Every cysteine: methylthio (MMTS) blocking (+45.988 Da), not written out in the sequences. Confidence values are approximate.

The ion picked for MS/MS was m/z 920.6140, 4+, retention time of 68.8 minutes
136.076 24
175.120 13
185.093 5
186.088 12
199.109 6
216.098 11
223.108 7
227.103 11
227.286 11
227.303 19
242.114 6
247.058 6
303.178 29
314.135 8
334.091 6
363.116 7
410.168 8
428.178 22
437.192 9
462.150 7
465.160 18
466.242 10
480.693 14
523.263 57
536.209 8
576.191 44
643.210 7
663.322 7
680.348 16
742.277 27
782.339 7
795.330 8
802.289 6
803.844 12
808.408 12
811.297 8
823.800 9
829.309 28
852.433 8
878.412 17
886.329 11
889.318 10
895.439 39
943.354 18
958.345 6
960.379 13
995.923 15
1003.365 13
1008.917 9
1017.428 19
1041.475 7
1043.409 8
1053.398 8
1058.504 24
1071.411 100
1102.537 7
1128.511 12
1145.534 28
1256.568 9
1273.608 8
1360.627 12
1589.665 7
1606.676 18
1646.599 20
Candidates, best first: {"GGQGHGCVSGGQPSGCGQPESNPCSQSYSQR[+0.9840]GYGAR": "90%"}
Formula: C143H219N49O54S6; Precursor error: +1.3 ppm; Explained intensity: 81%; Protein match: Filaggrin-2 (FLG2, Q5D862); Residues: 323-358
Peak annotations:
136.076 24 imm(Y)
175.120 13 y1
185.093 5 internal PS
186.088 12 internal GQ
199.109 6 internal PE-CO
216.098 11 internal SQ
223.108 7 unknown
227.103 11 internal PE
227.286 11 unknown
227.303 19 unknown
242.114 6 internal PSG
247.058 6 internal PC
303.178 29 y3
314.135 8 internal PES
334.091 6 internal PCS
363.116 7 unknown
410.168 8 unknown
428.178 22 internal PESN
437.192 9 b5
462.150 7 internal PCSQ
465.160 18 unknown
466.242 10 y4
480.693 14 unknown
523.263 57 y5
536.209 8 b12^2
576.191 44 internal PSGCGQ
643.210 7 b7
663.322 7 y6-NH3
680.348 16 y6
742.277 27 b8
782.339 7 unknown
795.330 8 y14-NH3^2
802.289 6 unknown
803.844 12 y14^2
808.408 12 y7
811.297 8 b9-H2O
823.800 9 b18^2
829.309 28 b9
852.433 8 unknown
878.412 17 y8-NH3
886.329 11 b10
889.318 10 unknown
895.439 39 y8
943.354 18 b11
958.345 6 unknown
960.379 13 unknown
995.923 15 unknown
1003.365 13 unknown
1008.917 9 y18-NH3^2
1017.428 19 y18^2
1041.475 7 y9-NH3
1043.409 8 unknown
1053.398 8 b12-H2O
1058.504 24 y9
1071.411 100 b12
1102.537 7 unknown
1128.511 12 y10-NH3
1145.534 28 y10
1256.568 9 y11-NH3
1273.608 8 unknown
1360.627 12 y12
1589.665 7 y14-NH3
1606.676 18 y14
1646.599 20 b18

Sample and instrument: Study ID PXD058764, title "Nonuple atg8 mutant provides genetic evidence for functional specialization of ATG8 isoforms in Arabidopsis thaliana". Organism(s): Arabidopsis thaliana. Sample conditions: strain: Col-0; material: seedlings, 7-day-old; extract: streptavidin pull-down of biotinylated proteins, on-bead trypsin digest. Protease for the digest: trypsin. Note that the data were acquired on Orbitrap Exploris 480 with HCD fragmentation.